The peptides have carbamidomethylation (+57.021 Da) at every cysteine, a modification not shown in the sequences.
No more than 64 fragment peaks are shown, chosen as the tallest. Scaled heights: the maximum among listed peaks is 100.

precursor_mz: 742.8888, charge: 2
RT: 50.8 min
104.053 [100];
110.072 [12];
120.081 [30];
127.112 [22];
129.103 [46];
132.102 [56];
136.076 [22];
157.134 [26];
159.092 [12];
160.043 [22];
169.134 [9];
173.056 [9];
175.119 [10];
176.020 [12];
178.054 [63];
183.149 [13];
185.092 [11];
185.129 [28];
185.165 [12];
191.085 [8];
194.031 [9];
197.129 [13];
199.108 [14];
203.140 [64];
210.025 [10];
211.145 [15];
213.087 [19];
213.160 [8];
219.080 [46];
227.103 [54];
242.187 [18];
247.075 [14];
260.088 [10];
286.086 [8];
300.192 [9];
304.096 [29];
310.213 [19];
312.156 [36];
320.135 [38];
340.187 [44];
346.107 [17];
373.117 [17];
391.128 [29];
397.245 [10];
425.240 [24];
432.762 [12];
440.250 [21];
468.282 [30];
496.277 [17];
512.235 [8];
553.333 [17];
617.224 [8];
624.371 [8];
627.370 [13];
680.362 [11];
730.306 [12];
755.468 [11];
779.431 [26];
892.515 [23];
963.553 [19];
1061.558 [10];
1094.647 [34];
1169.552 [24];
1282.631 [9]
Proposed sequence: GDMSPELKPDVLAL - 99%
Modified residues: none; Elemental formula: C65H109N15O22S; Monoisotopic mass: 1483.7592 Da; Error: +2.6 ppm; Bonds covered: 9 of 13; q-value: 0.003; Observed mass: 1483.763 Da; Order not fixed by the main ion series: G1-D2, P5-E6, P9-V11
Assigned peaks:
mz,ion
104.053,immonium M
132.102,y(1)+
173.056,b(2)+
185.129,y(2)-H2O+
203.140,y(2)+
286.086,b(3)-H2O+
304.096,b(3)+
312.156,internal PDV
340.187,internal PEL
373.117,b(4)-H2O+
391.128,b(4)+
425.240,internal PDVL
440.250,internal KPDV
468.282,internal PELK
496.277,internal PDVLA
617.224,b(6)+
627.370,y(6)+
680.362,internal PELKPD
730.306,b(7)+
755.468,y(7)+
1094.647,y(10)+
1169.552,b(11)+
1282.631,b(12)+

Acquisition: Sample: Macrostomum lignano. Conditions of this sample: strain: DV1; material: tail tissue; extract: deglycosylated. Digestion: trypsin. How were the spectra acquired? On Q Exactive, using HCD.